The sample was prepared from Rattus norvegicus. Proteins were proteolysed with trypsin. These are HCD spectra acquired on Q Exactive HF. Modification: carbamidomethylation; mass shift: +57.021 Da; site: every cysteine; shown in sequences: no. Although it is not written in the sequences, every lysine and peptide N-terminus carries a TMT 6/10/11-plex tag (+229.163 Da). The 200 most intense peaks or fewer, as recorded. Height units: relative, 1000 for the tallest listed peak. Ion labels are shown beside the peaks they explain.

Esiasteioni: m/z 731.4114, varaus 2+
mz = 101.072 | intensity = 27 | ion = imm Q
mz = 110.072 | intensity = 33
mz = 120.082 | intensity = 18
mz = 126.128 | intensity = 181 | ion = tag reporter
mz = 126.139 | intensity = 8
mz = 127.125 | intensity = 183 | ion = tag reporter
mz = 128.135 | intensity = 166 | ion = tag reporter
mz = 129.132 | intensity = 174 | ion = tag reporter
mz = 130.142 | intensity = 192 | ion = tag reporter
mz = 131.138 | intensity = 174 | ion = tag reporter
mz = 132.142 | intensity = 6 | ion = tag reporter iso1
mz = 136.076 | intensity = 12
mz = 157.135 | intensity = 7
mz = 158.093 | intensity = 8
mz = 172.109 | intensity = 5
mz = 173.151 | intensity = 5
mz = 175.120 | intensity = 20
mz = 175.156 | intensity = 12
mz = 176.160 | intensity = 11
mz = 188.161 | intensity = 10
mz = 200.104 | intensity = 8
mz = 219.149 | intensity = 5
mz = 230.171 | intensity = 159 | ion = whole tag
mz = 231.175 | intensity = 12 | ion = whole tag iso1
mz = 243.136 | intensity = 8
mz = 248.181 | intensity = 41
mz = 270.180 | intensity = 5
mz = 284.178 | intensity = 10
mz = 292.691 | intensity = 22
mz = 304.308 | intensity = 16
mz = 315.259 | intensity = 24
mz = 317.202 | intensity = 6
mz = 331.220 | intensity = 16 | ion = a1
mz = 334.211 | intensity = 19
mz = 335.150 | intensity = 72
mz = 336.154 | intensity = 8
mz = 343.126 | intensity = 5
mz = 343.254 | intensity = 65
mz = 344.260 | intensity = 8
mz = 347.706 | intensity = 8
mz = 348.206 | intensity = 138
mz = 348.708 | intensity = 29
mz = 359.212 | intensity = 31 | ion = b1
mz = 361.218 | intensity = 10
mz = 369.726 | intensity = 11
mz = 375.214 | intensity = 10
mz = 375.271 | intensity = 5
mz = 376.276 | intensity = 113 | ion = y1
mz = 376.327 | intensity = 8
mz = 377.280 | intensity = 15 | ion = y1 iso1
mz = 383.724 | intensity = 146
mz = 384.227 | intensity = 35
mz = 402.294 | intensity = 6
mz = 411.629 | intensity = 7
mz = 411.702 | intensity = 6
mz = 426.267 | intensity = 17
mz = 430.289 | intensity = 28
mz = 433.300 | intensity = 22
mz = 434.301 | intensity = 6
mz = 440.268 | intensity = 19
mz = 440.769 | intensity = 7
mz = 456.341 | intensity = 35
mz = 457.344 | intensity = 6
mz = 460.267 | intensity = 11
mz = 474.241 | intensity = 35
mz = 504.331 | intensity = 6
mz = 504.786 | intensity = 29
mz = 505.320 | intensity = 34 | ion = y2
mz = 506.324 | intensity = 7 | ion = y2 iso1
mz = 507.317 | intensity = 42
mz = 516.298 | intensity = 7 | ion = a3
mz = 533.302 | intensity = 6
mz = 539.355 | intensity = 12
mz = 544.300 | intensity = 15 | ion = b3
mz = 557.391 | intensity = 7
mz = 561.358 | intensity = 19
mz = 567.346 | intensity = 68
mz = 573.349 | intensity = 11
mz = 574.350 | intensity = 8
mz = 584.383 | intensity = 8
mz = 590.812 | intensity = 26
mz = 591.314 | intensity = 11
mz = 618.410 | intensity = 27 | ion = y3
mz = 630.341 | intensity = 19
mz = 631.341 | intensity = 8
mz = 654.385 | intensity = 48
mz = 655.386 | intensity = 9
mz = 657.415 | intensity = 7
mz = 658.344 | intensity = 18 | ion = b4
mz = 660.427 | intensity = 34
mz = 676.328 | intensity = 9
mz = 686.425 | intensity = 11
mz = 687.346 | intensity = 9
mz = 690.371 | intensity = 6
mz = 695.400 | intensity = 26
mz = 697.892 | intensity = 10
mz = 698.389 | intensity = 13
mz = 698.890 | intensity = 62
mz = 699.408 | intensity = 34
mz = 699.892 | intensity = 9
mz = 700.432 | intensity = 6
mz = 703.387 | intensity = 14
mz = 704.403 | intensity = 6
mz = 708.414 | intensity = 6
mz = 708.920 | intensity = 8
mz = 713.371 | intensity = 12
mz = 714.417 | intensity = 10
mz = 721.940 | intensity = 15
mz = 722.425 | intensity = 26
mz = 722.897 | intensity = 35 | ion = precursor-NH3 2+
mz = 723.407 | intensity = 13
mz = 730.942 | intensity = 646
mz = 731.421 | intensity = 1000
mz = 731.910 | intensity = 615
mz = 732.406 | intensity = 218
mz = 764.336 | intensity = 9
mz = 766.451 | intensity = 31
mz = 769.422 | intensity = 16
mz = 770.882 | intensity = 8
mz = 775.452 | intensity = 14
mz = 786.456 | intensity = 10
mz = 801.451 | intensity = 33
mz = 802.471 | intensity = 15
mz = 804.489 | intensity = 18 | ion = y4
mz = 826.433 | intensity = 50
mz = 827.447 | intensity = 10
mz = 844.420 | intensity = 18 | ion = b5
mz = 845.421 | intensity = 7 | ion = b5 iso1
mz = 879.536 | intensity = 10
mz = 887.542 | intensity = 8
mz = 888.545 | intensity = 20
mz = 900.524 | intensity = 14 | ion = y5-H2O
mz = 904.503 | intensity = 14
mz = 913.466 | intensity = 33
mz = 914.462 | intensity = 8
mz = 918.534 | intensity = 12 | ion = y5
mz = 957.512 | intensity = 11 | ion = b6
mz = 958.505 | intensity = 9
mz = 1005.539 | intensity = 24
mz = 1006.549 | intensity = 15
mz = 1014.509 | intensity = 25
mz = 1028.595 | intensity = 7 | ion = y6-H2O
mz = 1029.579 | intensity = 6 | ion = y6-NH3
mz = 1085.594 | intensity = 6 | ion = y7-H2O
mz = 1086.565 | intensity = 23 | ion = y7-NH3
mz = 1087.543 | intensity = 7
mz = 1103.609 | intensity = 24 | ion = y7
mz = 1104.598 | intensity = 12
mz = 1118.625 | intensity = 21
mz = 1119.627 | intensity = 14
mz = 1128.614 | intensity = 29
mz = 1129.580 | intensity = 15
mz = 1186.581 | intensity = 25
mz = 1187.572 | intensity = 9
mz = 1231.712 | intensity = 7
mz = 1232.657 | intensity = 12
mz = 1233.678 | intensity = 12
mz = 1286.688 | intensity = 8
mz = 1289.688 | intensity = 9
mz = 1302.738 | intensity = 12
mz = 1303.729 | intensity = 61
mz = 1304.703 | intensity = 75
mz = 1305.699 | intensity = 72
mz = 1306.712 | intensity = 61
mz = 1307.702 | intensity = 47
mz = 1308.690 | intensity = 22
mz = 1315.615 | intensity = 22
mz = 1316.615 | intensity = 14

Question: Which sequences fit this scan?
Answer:
  EGQNWLEK (confidence 99%)
Probable co-eluting peptide: LITEDVQGK, 2+, precursor 730.94. Ions: y2 433.300, b2 456.341, b3 557.391, y3 561.358, y4 660.427, y6 904.503